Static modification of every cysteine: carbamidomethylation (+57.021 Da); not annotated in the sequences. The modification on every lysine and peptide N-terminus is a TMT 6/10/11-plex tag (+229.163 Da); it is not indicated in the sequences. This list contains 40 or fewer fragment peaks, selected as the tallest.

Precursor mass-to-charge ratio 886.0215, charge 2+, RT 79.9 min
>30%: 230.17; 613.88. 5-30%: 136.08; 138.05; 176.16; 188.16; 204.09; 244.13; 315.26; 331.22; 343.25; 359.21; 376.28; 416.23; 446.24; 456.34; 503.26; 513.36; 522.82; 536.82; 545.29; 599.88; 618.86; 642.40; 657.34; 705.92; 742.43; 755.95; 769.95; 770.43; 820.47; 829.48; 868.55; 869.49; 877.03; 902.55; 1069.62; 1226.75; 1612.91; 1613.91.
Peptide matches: {"ESGPGLVKPSQTL": "secure, 99%"}
Modifications: only the fixed ones | Chemical formula: C73[13C]8H137N17[15N]2O24 | Matched intensity: 58% | Neutral mass: 1770.028 Da | Residues the ladder does not order: P4-G5, P9-S10
Peaks accounted for: 230.17: intact tag; 613.88: b(8)++; 359.21: b(1); 770.43: b(6); 869.49: b(7); 503.26: b(3); 902.55: y(6); 446.24: b(2); 769.95: b(11)++; 331.22: a(1); 657.34: b(5); 742.43: a(6); 820.47: b(12)++; 545.29: y(5); 1226.75: b(8); 705.92: b(10)++

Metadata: Sampled organism(s): Equus caballus. Conditions of this sample: material: saliva; mixed conditions: acute abdominal disease and healthy horses with pooled internal standard. The protein sample was treated with trypsin for digestion. The spectra were recorded on Q Exactive Plus.